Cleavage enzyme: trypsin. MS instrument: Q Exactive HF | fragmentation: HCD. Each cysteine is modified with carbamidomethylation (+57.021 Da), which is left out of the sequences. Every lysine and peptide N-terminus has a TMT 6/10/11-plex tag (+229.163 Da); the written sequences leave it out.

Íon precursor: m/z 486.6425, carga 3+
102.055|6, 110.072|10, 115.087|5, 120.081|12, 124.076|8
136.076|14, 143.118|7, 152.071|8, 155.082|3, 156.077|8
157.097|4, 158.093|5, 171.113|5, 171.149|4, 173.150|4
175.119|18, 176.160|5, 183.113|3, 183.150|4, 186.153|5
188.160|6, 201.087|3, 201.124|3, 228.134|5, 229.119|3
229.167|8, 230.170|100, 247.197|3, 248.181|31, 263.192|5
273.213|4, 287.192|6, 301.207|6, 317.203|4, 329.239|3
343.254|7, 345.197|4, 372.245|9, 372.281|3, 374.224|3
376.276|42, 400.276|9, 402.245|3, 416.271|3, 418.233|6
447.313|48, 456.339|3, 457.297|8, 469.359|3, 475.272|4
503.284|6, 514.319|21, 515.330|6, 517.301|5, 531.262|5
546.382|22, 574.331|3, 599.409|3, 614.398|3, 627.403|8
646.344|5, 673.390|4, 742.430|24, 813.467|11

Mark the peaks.
internal LGG = 228.134, tag ion = 230.170, b1 = 287.192, a2 = 372.281, y1 = 376.276, b2 = 400.276, y2 = 447.313, b3 = 457.297, b4 = 514.319, y3 = 546.382, a5 = 599.409, b5 = 627.403, b6 = 742.430, b7 = 813.467

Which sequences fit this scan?
GLGGLDAVVAK
Est. probability: 0.99
Close rivals: none